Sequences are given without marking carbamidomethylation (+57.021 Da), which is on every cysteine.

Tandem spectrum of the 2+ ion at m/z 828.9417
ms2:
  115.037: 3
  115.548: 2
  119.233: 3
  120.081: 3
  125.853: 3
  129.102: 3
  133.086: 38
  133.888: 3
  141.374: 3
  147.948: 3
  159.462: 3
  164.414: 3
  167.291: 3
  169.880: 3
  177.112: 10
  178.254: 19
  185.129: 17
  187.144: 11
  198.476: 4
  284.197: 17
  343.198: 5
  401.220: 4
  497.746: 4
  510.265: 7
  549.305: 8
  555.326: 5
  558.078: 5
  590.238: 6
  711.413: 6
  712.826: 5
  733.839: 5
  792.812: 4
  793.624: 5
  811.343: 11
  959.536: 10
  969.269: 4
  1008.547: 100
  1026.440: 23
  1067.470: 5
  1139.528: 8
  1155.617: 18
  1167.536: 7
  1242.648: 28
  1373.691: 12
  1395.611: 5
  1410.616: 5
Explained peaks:
120.081 imm F
185.129 b(2)
284.197 b(3)
555.326 y(5)
711.413 y(7)
1008.547 y(10)
1155.617 y(11)
1242.648 y(12)
1373.691 y(13)
Shortlist:
1) IAVMSFPAEGVESALK[Label:13C(6)15N(2)] (confidence 90%)
Mods: a heavy SILAC label on K16
Chemical formula: C68[13C]6H121N15[15N]2O23S
Calculated mass: 1655.8684 Da
Precursor mass error: +0.3 ppm
Bonds covered: 7 of 15
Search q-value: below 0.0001
Taxon: Homo sapiens
Neutral mass: 1655.869 Da
Residues whose order the peaks leave open: I1-A2, P7-E9, G10-V11, E12-K16

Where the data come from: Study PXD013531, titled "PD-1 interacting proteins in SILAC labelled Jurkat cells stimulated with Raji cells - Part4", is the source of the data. The sample under study is from Homo sapiens. Recorded for this sample: strain: Jurkat T cells with heavy-labelled Raji B cells; material: PD-1-OST affinity-purified complexes from cell lysate; extract: Strep-Tactin affinity purification. The proteins underwent trypsin digestion. The mass spectrometer used for acquisition was Orbitrap Fusion Lumos. Fragment m/z values are singly charged equivalents where a charge could be assigned, and as recorded otherwise.